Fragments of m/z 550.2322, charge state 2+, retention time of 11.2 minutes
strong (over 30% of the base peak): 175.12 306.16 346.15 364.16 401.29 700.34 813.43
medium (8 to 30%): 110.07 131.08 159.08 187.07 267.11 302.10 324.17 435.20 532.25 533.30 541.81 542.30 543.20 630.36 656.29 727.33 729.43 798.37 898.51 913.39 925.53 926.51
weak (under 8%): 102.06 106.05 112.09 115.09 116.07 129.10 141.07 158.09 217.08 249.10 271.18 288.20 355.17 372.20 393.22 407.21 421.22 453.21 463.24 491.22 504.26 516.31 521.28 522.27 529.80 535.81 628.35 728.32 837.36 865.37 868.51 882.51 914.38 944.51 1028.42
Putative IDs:
1. ADDAALSAQES with a sodium ion in place of a proton (+21.982 Da); the site is not settled (0.40)
Precursor neutral mass: 1098.450 Da
Fragment ions:
159.08,a2
913.39,y9
727.33,y7
656.29,y6
187.07,b2
302.10,b3
543.20,y5
798.37,y8
106.05,y1
1028.42,y10

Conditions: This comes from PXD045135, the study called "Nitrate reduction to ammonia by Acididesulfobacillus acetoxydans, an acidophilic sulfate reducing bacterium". The sample analysed here came from Acididesulfobacillus acetoxydans. Sample conditions: strain: DSM 29876; material: cells; medium: anoxic basal medium with glycerol and yeast extract; time: mid-exponential phase; treatment: sulfate as electron acceptor (20 mM sulfate). Enzyme: trypsin. How were the spectra acquired? On Orbitrap Exploris 480, using HCD.